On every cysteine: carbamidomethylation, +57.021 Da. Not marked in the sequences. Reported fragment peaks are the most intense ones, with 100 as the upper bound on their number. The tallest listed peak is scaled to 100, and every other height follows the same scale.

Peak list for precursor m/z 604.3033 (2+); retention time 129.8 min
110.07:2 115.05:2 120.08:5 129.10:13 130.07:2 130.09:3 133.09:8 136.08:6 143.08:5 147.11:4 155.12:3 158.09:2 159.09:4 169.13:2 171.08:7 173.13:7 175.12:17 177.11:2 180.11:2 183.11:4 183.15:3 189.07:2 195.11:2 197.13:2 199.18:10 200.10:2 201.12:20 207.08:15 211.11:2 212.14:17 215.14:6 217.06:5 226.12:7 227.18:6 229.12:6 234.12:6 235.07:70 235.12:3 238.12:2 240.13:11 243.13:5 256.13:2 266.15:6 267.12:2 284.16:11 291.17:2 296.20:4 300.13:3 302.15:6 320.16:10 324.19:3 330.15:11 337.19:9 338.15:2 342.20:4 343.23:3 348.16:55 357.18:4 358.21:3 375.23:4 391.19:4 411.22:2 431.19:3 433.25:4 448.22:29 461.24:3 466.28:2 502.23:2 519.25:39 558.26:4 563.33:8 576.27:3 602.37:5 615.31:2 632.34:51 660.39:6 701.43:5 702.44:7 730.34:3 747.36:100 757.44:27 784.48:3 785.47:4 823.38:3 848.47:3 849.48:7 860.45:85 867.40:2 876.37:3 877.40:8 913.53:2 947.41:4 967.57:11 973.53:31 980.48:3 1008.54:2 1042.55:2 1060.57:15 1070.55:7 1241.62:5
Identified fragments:
- y1 +R, 175.12
- y3 +SE, 391.19
- y4 +G, 448.22
- y5 +A, 519.25
- y6 +L, 632.34
- y7 +D, 747.36
- y8 +I, 860.45
- y9 +L, 973.53
- y10 +S, 1060.57
- b2 +M(+15.99)S, 235.07
- b3 +L, 348.16
- b4 +I, 461.24
- b5 +D, 576.27
- y1-17, 158.09
- y4-17, 431.19
- y5-17, 502.23
- y6-17, 615.31
- y10-18, 1042.55
- b2-64, 171.08
- b2-18, 217.06
- b3-64, 284.16
- b3-18, 330.15
- b5-18, 558.26
- a2, 207.08
- a3, 320.16
- a4, 433.25
- SL-28 internal, 173.13
- SL-18 internal, 183.11
- LI-28 internal, 199.18
- SL internal, 201.12
- LI internal, 227.18
- ID internal, 229.12
- LID internal, 342.20
- DLAG internal, 357.18
Likeliest peptide: M(+15.99)SLIDLAGSER
Match confidence: 0.99
Could also be: n/a
Elemental formula: C49H86N14O19S
Precursor error: +0.5 ppm
Share of listed intensity explained: 67%
Precursor neutral mass: 1206.592 Da

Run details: Taxon: Homo sapiens. Sample conditions: strain: HEK293T; material: cells; method: Q Exactive, data-dependent MS/MS. Peptides were produced with trypsin as the protease. Precursor fragmentation: HCD.